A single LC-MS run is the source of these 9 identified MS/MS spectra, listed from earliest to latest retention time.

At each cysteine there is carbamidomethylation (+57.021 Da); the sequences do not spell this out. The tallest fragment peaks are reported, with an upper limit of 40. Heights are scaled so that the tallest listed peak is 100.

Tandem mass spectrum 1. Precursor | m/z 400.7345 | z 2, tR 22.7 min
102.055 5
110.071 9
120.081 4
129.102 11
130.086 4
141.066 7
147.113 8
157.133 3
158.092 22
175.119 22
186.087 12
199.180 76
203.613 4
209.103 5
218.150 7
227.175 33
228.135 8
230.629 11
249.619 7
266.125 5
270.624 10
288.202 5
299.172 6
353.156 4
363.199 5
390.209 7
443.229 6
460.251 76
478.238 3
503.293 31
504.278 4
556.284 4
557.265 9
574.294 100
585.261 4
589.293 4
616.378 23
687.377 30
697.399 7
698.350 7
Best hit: ILNPSTR 0.99
Modifications: none
Elemental formula: C34H61N11O11
Bonds covered: 5 of 6
Neutral mass: 799.454 Da
Explained peaks: 158.092 y1-NH3 | 175.119 y1 | 199.180 a2 | 227.175 b2 | 228.135 int. LN | 230.629 y4++ | 363.199 y3 | 443.229 y4-NH3 | 460.251 y4 | 556.284 y5-H2O | 557.265 y5-NH3 | 574.294 y5 | 687.377 y6

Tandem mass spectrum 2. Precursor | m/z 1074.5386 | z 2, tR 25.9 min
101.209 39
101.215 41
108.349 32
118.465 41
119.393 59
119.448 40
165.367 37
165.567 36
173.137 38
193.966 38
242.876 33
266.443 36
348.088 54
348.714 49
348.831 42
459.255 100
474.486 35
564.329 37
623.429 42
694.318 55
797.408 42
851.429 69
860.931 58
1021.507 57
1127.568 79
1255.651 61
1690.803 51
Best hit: AVQEHEAQKPQSELNPNTK 0.90
Modifications: none
Elemental formula: C90H146N28O33
Bonds covered: 5 of 18
Neutral mass: 2147.063 Da
Explained peaks: 459.255 y4 | 694.318 b6 | 797.408 y7-H2O | 860.931 y15++ | 1021.507 b9 | 1127.568 y10 | 1255.651 y11

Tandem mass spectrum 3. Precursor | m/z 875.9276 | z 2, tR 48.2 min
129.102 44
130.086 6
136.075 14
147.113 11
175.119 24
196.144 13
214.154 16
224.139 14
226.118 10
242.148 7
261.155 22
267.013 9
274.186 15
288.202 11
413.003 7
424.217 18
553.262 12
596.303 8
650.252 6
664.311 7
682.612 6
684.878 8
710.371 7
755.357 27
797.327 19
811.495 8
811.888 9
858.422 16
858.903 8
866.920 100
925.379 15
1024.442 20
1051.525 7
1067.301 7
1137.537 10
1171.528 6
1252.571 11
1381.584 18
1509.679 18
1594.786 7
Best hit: QLKEDLVQDEEYNK 0.99
Modifications: none
Elemental formula: C75H119N19O29
Bonds covered: 12 of 13
Neutral mass: 1749.841 Da
Explained peaks: 129.102 y1-H2O | 130.086 y1-NH3 | 136.075 Y immonium | 147.113 y1 | 214.154 a2 | 224.139 b2-H2O | 242.148 b2 | 261.155 y2 | 424.217 y3 | 553.262 y4 | 596.303 b5-H2O | 664.311 b11++ | 710.371 b6-NH3 | 755.357 y12++ | 797.327 y6 | 811.888 y13++ | 866.920 precursor-H2O++ | 925.379 y7 | 1024.442 y8 | 1051.525 b9-H2O | 1137.537 y9 | 1252.571 y10 | 1381.584 y11 | 1509.679 y12

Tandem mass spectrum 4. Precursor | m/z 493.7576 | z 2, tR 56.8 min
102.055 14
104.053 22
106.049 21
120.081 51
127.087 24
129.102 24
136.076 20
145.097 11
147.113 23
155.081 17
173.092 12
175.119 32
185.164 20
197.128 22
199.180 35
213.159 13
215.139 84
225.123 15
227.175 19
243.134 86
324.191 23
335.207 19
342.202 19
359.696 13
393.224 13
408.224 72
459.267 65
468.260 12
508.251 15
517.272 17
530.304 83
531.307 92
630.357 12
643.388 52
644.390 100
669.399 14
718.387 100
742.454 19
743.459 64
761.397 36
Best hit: GGGPPIDAFR 0.99
Modifications: none
Elemental formula: C44H67N13O13
Bonds covered: 5 of 9
Taxon: Marchantia polymorpha
Neutral mass: 985.501 Da
Explained peaks: 120.081 F immonium | 175.119 y1 | 359.696 y6++ | 393.224 y3 | 408.224 y7++ | 508.251 y4 | 718.387 y6

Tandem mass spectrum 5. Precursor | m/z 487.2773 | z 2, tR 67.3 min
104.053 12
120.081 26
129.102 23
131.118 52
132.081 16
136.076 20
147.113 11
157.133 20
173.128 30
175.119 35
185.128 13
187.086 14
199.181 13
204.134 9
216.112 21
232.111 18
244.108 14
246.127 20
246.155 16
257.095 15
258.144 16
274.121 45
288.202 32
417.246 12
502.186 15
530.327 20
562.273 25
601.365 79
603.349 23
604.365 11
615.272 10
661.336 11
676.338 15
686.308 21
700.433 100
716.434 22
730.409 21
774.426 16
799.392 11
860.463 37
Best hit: LCVALIER 0.99
Modifications: only the fixed ones
Elemental formula: C42H76N12O12S
Bonds covered: 6 of 7
Neutral mass: 972.540 Da
Explained peaks: 175.119 y1 | 246.127 a2 | 274.121 b2 | 417.246 y3 | 530.327 y4 | 601.365 y5 | 700.433 y6 | 860.463 y7
Likely interfering peptide: RDDDIALVNAAMR, charge 3, m/z 487.25; its peaks: 502.186 b4 | 562.273 y5 | 615.272 b5 | 686.308 b6 | 774.426 y7 | 799.392 b7

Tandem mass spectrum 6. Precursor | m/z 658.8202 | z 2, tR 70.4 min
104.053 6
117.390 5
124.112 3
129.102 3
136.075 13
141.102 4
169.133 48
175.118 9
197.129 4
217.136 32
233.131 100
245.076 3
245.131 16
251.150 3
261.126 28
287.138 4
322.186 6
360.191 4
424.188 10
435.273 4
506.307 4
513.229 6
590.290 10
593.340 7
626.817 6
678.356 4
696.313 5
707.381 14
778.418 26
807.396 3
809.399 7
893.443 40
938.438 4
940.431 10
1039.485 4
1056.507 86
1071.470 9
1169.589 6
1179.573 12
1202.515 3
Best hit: M(ox)IYDANSALFR 0.99
Modifications: oxidation on M1
Elemental formula: C58H89N15O18S
Bonds covered: 10 of 10
Neutral mass: 1315.626 Da
Explained peaks: 104.053 M immonium | 136.075 Y immonium | 175.118 y1 | 197.129 b2-CH4SO | 233.131 a2 | 261.126 b2 | 322.186 y2 | 360.191 b3-CH4SO | 424.188 b3 | 435.273 y3 | 506.307 y4 | 593.340 y5 | 626.817 precursor-CH4SO++ | 707.381 y6 | 778.418 y7 | 893.443 y8 | 1039.485 y9-NH3 | 1056.507 y9 | 1169.589 y10

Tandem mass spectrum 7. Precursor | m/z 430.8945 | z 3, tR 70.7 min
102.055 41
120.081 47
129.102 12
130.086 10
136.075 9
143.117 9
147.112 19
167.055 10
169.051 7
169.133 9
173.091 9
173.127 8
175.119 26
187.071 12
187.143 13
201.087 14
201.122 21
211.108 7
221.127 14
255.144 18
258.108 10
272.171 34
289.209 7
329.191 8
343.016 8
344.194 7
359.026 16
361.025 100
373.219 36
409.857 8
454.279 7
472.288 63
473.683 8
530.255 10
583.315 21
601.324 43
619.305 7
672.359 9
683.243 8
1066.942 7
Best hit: FTLGEAAEVTPR 0.99
Modifications: none
Elemental formula: C57H91N15O19
Bonds covered: 6 of 11
Taxon: Marchantia polymorpha
Neutral mass: 1289.662 Da
Explained peaks: 102.055 E immonium | 120.081 F immonium | 173.091 int. EA-CO | 173.127 int. VT-CO | 175.119 y1 | 187.071 int. GE | 201.087 int. EA | 201.122 int. VT | 221.127 a2 | 255.144 y2-NH3 | 258.108 int. GEA | 272.171 y2 | 344.194 b3-H2O | 373.219 y3 | 454.279 y4-H2O | 472.288 y4 | 530.255 b5-H2O | 583.315 y5-H2O | 601.324 y5 | 619.305 b6 | 672.359 y6

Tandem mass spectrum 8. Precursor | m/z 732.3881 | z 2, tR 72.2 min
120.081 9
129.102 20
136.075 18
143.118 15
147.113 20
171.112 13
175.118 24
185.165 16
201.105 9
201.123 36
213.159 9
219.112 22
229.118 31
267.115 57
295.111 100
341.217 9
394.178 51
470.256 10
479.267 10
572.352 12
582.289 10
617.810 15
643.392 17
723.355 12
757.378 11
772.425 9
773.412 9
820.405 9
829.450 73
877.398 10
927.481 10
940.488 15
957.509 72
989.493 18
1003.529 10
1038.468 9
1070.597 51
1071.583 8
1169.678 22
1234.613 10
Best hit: YMVIQGEAGQVIR 0.99
Modifications: none
Elemental formula: C64H106N18O19S
Bonds covered: 8 of 12
Taxon: Marchantia polymorpha
Neutral mass: 1462.762 Da
Explained peaks: 136.075 Y immonium | 175.118 y1 | 185.165 int. VI-CO | 213.159 int. VI | 267.115 a2 | 295.111 b2 | 341.217 int. VIQ | 394.178 b3 | 470.256 y9-H2O++ | 572.352 y5 | 643.392 y6 | 772.425 y7 | 829.450 y8 | 940.488 y9-NH3 | 957.509 y9 | 1070.597 y10 | 1169.678 y11

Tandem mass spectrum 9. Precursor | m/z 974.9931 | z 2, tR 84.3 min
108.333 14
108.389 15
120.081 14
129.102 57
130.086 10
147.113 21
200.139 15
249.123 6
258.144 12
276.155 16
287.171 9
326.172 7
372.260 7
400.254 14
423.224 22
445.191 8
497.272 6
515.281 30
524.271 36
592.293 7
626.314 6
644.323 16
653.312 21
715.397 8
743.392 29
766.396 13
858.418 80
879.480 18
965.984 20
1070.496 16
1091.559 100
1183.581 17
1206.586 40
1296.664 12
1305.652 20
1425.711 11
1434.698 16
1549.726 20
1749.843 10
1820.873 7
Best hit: KASLDEVDPDLLETFEK 0.99
Modifications: none
Elemental formula: C86H137N19O32
Bonds covered: 15 of 16
Taxon: Marchantia polymorpha
Neutral mass: 1947.972 Da
Explained peaks: 120.081 F immonium | 129.102 y1-H2O | 130.086 y1-NH3 | 147.113 y1 | 200.139 b2 | 249.123 int. TF | 258.144 y2-H2O | 276.155 y2 | 287.171 b3 | 326.172 int. PDL | 372.260 a4 | 400.254 b4 | 423.224 y3 | 445.191 int. SLDE | 497.272 b5-H2O | 515.281 b5 | 524.271 y4 | 592.293 b11++ | 626.314 b6-H2O | 644.323 b6 | 653.312 y5 | 715.397 a7 | 743.392 b7 | 766.396 y6 | 858.418 b8 | 879.480 y7 | 965.984 precursor-H2O++ | 1070.496 b10 | 1091.559 y9 | 1183.581 b11 | 1206.586 y10 | 1296.664 b12 | 1305.652 y11 | 1425.711 b13 | 1434.698 y12 | 1549.726 y13 | 1749.843 y15 | 1820.873 y16

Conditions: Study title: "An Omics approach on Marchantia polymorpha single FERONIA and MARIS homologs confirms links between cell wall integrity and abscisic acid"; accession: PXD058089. Sample: Marchantia polymorpha. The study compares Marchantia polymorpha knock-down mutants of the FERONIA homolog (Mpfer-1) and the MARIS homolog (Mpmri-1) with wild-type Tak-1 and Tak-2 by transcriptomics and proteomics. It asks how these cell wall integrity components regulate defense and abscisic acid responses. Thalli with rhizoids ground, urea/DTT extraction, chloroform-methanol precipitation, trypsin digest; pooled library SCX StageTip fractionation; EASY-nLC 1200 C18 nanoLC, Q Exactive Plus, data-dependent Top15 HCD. Sample conditions: run type: fraction series; material: thallus with rhizoids; pooled conditions: Tak-1, Tak-2, Mpfer-1, Mpmri-1; extract: strong cation exchange fractionation; fraction: SCX fraction 7. The protein sample was treated with trypsin for digestion. Mass spectrometer Q Exactive Plus, fragmentation HCD.